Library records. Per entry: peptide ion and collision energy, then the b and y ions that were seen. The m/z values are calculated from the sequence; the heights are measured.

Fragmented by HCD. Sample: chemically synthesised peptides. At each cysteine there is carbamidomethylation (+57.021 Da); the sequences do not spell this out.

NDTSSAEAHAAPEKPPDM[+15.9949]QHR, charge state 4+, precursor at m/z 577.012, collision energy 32
175.119 <0.130> [y1] | 230.077 <0.470> [b2] | 331.125 <0.060> [b3] | 400.179 <0.080> [y6^2+] | 417.536 <0.090> [y10^3+] |
448.706 <1.000> [y7^2+] | 510.581 <0.110> [y13^3+] | 512.753 <0.140> [y8^2+] | 534.260 <0.170> [y14^3+] | 577.275 <0.920> [y9^2+] |
587.272 <0.090> [y4] | 600.953 <0.290> [y16^3+] | 625.801 <0.390> [y10^2+] | 629.964 <0.370> [y17^3+] | 658.974 <0.660> [y18^3+] |
661.320 <0.280> [y11^2+] | 692.657 <0.400> [y19^3+] | 696.838 <0.340> [y12^2+] | 730.999 <0.070> [y20^3+] | 765.368 <0.160> [y13^2+] |
799.352 <0.220> [y6] | 800.886 <0.150> [y14^2+] | 865.407 <0.060> [y15^2+] | 896.404 <0.470> [y7] | 900.926 <0.060> [y16^2+] |
944.442 <0.060> [y17^2+] | 1250.595 <0.060> [y10]

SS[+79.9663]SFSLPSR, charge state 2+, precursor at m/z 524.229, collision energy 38
175.119 <0.160> [y1] | 255.038 <0.030> [b2] | 262.151 <0.040> [y2] | 359.204 <0.840> [y3] | 472.288 <0.310> [y4] |
559.320 <1.000> [y5] | 706.388 <0.340> [y6] | 793.420 <0.080> [y7]

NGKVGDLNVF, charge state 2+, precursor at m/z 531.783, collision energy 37
166.086 <1.000> [y1] | 172.072 <0.060> [b2] | 265.155 <0.210> [y2] | 286.145 <0.090> [b6^2+] | 300.167 <0.200> [b3] |
399.235 <0.400> [b4] | 399.709 <0.030> [b8^2+] | 456.257 <0.100> [b5] | 571.283 <0.370> [b6] | 664.330 <0.030> [y6] |
684.367 <0.630> [b7] | 798.410 <0.900> [b8] | 897.479 <0.040> [b9] | 948.515 <0.020> [y9]

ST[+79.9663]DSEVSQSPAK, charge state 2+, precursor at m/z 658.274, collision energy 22
147.113 <0.040> [y1] | 269.053 <0.120> [b2] | 315.203 <0.250> [y3] | 384.080 <0.060> [b3] | 402.235 <0.320> [y4] |
471.112 <0.090> [b4] | 524.251 <0.010> [y10^2+] | 530.293 <0.130> [y5] | 600.155 <0.140> [b5] | 617.325 <1.000> [y6] |
699.223 <0.160> [b6] | 716.394 <0.430> [y7] | 786.255 <0.030> [b7] | 845.436 <0.210> [y8] | 914.314 <0.060> [b8] |
932.468 <0.220> [y9] | 1001.346 <0.060> [b9] | 1047.495 <0.170> [y10] | 1169.436 <0.020> [b11]

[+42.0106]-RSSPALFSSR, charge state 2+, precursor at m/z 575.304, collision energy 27
175.119 <0.710> [y1] | 199.119 <0.800> [b1] | 262.151 <0.070> [y2] | 286.151 <0.290> [b2] | 349.183 <0.120> [y3] |
373.183 <0.270> [b3] | 389.216 <0.520> [y7^2+] | 401.216 <0.100> [b7^2+] | 476.248 <0.090> [y9^2+] | 496.251 <0.280> [y4] |
541.273 <0.250> [b5] | 609.336 <0.220> [y5] | 654.357 <0.540> [b6] | 680.373 <0.090> [y6] | 777.425 <1.000> [y7] |
801.425 <0.440> [b7] | 864.457 <0.240> [y8] | 888.457 <0.250> [b8] | 951.489 <0.730> [y9] | 975.489 <0.370> [b9]